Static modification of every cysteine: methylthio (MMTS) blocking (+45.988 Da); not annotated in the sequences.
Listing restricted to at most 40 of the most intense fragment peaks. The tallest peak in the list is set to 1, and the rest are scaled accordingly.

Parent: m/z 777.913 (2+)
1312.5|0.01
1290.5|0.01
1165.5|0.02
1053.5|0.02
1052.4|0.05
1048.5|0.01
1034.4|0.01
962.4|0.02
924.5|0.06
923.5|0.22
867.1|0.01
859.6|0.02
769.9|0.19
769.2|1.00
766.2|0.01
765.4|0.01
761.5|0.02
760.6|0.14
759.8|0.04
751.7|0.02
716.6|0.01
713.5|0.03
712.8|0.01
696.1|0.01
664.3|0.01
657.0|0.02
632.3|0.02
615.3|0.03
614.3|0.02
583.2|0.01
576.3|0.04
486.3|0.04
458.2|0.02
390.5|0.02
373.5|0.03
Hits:
* QNFLEPLHSLQTK 90%
Mods: none
Molecular formula: C70H111N19O21
Calculated monoisotopic mass: 1553.8202 Da
Cleavages seen: 4 of 12
Species: Bemisia tabaci
Observed mass: 1553.811 Da
Assignments:
* 486.3 = b(4)-NH3
* 576.3 = y(5)
* 614.3 = b(5)-H2O
* 615.3 = b(5)-NH3
* 713.5 = y(6)
* 769.2 = p-H2O++
* 769.9 = p-NH3++
* 923.5 = y(8)
* 924.5 = y(8) iso1
* 962.4 = b(8)-NH3
* 1052.4 = y(9)
* 1053.5 = y(9) iso1

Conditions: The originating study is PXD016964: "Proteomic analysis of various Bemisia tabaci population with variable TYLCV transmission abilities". Sample: Bemisia tabaci. Protease for the digest: trypsin. Spectra were acquired on LTQ Orbitrap Velos. Fragments were measured at unit resolution, so match them within 0.5 m/z.